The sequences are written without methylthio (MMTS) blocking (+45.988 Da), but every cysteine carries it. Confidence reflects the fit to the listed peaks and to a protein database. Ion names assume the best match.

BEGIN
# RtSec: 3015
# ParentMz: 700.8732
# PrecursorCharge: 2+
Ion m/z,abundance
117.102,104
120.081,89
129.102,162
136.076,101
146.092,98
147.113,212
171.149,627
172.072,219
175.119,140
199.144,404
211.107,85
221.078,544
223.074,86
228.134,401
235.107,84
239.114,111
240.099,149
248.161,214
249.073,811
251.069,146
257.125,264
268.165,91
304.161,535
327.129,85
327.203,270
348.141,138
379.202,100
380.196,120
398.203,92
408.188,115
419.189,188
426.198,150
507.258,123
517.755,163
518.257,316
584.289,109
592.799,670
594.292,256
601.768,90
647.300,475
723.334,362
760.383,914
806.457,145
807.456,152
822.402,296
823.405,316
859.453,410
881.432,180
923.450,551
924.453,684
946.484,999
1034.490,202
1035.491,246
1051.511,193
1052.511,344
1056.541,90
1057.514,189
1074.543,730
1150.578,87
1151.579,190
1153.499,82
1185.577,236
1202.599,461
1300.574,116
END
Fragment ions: 171.15 a2, 175.12 y1, 199.14 b2, 228.13 int. VQ, 257.13 int. QQ, 304.16 y2, 327.20 b3, 419.19 y3, 518.26 y4, 592.80 y10-H2O(2+), 647.30 y5, 760.38 y6, 859.45 y7, 946.48 y8, 1056.54 y9-H2O, 1057.51 y9-NH3, 1074.54 y9, 1185.58 y10-NH3, 1202.60 y10
Best hit: VVQQSVLEVDER
Assignment confidence: almost certain
Mods: none; Theoretical neutral mass: 1399.7307 Da; Bonds covered: 10 of 11; Measured neutral mass: 1399.732 Da
Apparently also in the isolation window: VCVQTVESGAMTK, charge 2, m/z 699.83; its peaks: 147.11 y1, 248.16 y2, 249.07 b2, 348.14 b3, 379.20 y3, 507.26 y5, 594.29 y6, 723.33 y7, 822.40 y8, 923.45 y9, 1051.51 y10, 1150.58 y11

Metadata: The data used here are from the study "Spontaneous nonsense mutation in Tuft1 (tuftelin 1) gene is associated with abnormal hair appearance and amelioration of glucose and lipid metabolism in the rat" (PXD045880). The material is from Rattus norvegicus. Sample conditions: strain: BXH6 recombinant inbred; material: liver; genotype: wild type. The peptides come from proteins digested with trypsin. Measured on Orbitrap Exploris 480 (HCD).